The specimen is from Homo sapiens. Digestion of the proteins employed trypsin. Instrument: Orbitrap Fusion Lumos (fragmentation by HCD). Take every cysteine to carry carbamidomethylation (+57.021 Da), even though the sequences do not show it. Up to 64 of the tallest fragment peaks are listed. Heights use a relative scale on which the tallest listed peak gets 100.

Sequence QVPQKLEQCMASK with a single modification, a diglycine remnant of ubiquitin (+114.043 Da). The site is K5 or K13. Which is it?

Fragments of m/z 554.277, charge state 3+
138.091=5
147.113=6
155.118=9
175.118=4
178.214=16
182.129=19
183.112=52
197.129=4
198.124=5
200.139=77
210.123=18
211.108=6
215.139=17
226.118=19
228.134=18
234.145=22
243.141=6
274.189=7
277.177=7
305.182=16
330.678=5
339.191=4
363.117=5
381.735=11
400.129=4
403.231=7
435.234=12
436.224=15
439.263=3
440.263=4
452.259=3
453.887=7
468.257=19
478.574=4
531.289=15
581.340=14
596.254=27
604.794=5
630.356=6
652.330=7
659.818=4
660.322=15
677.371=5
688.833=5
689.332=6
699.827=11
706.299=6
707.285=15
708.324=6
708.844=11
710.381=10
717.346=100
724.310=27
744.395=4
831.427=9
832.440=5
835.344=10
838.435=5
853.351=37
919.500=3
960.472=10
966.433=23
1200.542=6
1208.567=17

Answer: K5 (QVPQK[GG]LEQCMASK). The ions y5 at 596.254, y6 at 724.310 and y7 at 853.351 fit K5 and not K13.

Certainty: very high
Explained peaks: 147.113 (y1), 234.145 (y2), 305.182 (y3), 436.224 (y4), 596.254 (y5), 724.310 (y6), 853.351 (y7), 966.433 (y8), 1208.567 (y9), 604.794 (y9²⁺), 717.346 (y11²⁺), 228.134 (b2), 706.299 (y6-H2O), 707.285 (y6-NH3), 835.344 (y7-H2O), 659.818 (y10-H2O²⁺), 210.123 (b2-H2O), 211.108 (b2-NH3), 435.234 (b4-H2O), 677.371 (b5-H2O), 339.191 (b5-H2O²⁺), 919.500 (b7-H2O), 200.139 (a2), 197.129 (int VP), 198.124 (int PQ-CO), 226.118 (int PQ), 363.117 (int CMA), 468.257 (int PQK[GG]), 581.340 (int PQK[GG]L), 710.381 (int PQK[GG]LE), 838.435 (int PQK[GG]LEQ)